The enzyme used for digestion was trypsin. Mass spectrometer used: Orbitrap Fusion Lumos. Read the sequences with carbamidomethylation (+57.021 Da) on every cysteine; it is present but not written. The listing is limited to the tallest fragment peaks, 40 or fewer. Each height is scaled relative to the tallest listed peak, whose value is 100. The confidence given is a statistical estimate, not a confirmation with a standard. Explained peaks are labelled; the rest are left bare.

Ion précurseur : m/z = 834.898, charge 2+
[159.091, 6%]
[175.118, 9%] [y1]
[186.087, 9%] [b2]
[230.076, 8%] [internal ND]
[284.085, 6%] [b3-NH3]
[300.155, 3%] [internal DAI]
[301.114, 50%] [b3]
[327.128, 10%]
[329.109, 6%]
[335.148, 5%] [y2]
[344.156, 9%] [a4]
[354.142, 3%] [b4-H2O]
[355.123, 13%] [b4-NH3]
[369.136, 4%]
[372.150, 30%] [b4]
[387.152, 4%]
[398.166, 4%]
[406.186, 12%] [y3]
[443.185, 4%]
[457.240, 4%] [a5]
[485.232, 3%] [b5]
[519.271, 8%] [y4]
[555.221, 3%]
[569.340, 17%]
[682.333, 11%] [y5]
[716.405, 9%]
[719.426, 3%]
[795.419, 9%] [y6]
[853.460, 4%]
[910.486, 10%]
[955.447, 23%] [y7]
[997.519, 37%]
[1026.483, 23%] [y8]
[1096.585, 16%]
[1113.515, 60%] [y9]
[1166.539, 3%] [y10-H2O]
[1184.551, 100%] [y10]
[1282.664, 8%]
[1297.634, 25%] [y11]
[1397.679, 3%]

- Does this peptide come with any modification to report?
  No modifications to list.

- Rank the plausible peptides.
  * ANDAIASACLYIACR	firm

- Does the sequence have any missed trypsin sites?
  No missed sites.

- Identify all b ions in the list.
  b2, b3, b4 and b5.

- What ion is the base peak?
  m/z 1184.551 is labelled y10, which refers to the last 10 residues (ASACLYIACR), charge 1+.